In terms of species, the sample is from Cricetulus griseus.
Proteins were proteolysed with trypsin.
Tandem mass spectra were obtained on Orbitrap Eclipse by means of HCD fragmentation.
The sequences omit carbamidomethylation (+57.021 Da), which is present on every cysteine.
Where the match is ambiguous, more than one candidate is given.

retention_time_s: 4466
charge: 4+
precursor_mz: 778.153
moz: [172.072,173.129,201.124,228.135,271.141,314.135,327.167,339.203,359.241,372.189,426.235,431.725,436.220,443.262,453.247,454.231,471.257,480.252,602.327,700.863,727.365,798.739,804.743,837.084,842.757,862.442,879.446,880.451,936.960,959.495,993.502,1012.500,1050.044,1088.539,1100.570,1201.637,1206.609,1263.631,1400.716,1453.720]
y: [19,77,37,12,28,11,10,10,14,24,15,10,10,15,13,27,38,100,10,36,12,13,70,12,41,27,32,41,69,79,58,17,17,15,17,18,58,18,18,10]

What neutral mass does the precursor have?
Subtract 1.00728 from the m/z and multiply the result by 4: 3108.583 Da.

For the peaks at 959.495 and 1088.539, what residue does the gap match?
The gap amounts to 129.044; the matching residue is glutamate (E) at residue mass 129.043.

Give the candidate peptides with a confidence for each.
SLGNVINPDTIIN(deam)GGKDPSKEPPYGADALR
Probability: 99%
Also possible: none found

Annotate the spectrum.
{"172.072": "int. GN", "173.129": "a2", "201.124": "b2", "228.135": "int. IN", "271.141": "int. GNV", "314.135": "int. PDT", "359.241": "y3", "372.189": "b4", "431.725": "y8++", "443.262": "a5", "453.247": "b5-H2O", "454.231": "b5-NH3", "471.257": "b5", "480.252": "y9++", "602.327": "y6", "700.863": "y13++", "804.743": "y23+++", "842.757": "y24+++", "862.442": "y8", "879.446": "y17++", "880.451": "y25+++", "936.960": "y18++", "959.495": "y9", "993.502": "y19++", "1050.044": "y20++", "1088.539": "y10", "1100.570": "y21++", "1206.609": "y23++", "1263.631": "y24++", "1400.716": "y13"}

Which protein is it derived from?
Isoleucine--tRNA ligase, mitochondrial (Iars2, A0A8C2MXZ6), residues 668 to 697 (other genes whose proteins hold it: 1).

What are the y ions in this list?
y3, y6, y8, y9, y10, y13, y17, y18, y19, y20, y21, y23, y24 and y25.

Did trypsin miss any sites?
n = 2; after K16 and K20.

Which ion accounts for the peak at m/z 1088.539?
The annotation at m/z 1088.539 is y10, which stands for the last 10 residues (EPPYGADALR), charge 1+.